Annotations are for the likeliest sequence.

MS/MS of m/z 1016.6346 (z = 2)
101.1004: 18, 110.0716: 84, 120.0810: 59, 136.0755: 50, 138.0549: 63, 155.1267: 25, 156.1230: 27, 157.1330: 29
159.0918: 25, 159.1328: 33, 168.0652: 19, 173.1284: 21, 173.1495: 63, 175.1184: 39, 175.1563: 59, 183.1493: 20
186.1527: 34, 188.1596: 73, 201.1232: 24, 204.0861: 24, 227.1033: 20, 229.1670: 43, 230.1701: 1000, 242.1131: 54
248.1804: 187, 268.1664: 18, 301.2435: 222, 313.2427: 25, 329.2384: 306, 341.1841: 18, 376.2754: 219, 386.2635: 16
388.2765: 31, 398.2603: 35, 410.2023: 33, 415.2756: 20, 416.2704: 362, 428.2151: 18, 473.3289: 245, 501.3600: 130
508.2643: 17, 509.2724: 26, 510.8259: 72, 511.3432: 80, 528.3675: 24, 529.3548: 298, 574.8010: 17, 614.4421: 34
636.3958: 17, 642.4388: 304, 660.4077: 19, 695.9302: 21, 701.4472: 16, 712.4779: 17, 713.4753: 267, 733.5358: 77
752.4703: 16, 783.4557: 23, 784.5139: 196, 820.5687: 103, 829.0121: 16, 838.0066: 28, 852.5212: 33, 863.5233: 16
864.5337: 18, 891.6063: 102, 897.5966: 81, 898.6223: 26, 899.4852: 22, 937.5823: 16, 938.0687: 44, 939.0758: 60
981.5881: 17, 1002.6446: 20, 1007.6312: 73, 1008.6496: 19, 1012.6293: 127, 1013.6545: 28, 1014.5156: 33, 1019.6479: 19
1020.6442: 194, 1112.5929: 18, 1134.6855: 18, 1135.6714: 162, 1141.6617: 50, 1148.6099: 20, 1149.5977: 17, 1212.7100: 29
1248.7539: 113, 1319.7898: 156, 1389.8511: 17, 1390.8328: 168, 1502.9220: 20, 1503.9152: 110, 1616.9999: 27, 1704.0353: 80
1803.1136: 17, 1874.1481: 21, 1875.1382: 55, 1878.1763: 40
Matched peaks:
mz,ion
376.2754,y(1)
733.5358,y(2)
820.5687,y(3)
891.6063,y(4)
1020.6442,y(5)
1135.6714,y(6)
1248.7539,y(7)
1319.7898,y(8)
660.4077,y(8)^2
1390.8328,y(9)
1503.9152,y(10)
752.4703,y(10)^2
1616.9999,y(11)
1704.0353,y(12)
852.5212,y(12)^2
329.2384,b(1)
416.2704,b(2)
529.3548,b(3)
642.4388,b(4)
713.4753,b(5)
784.5139,b(6)
897.5966,b(7)
1012.6293,b(8)
1141.6617,b(9)
1212.7100,b(10)
1002.6446,y(5)-H2O
398.2603,b(2)-H2O
511.3432,b(3)-H2O
301.2435,a(1)
388.2765,a(2)
501.3600,a(3)
614.4421,a(4)
1007.6312,precursor-H2O^2
173.1284,int(SI-CO)
201.1232,int(SI)
230.1701,tag ion
Sequence: [TMT6plex]-VSILAAIDEASK[TMT6plex]K[TMT6plex] (0.99)
Modified residues: a TMT 6/10/11-plex tag on the N-terminus, a TMT 6/10/11-plex tag on K12 and a TMT 6/10/11-plex tag on K13
Precursor mass error: -0.1 ppm
Explained intensity: 70%
Cleavages seen: 12 of 12
Taxon: Bos taurus
Measured neutral mass: 2031.255 Da

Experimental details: This one is from Bos taurus. The sample: material: serum. Proteins were digested with trypsin. The experiment used Q Exactive as its mass spectrometer.